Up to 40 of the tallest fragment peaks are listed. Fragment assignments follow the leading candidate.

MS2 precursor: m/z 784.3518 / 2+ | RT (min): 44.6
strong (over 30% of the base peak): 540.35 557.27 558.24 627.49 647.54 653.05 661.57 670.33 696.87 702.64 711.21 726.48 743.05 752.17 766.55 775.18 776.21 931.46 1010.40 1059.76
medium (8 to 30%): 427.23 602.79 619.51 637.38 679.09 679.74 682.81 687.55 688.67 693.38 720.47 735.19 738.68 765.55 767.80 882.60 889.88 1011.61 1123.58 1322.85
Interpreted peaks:
427.23: b4-H2O
540.35: b5-H2O
637.38: y5
661.57: b11^2 or y11-H2O^2
670.33: y11^2
775.18: precursor-H2O^2
776.21: precursor-NH3^2
931.46: b8
1010.40: y8
1123.58: y9
Interpretation: LDSELKNMQDM(ox)VE
Match probability: 0.99
Alternative assignments: none
Mods: oxidation on M11
Formula: C63H106N16O26S2
Calculated monoisotopic mass: 1566.6906 Da
Explained intensity: 33%
Bond coverage: 4 of 12
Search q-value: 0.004
Source protein: Keratin, type II cytoskeletal 1 (KRT1, P04264)
Observed mass: 1566.689 Da
Order not shown by the fragments: L1-D2, S3-E4, K6-M8, Q9-E13

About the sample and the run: The specimen is from Homo sapiens. The protease used was trypsin. Spectra were acquired by CID fragmentation; the instrument was LTQ Orbitrap Velos. Fragment masses are of low resolution, good to about 0.5 m/z.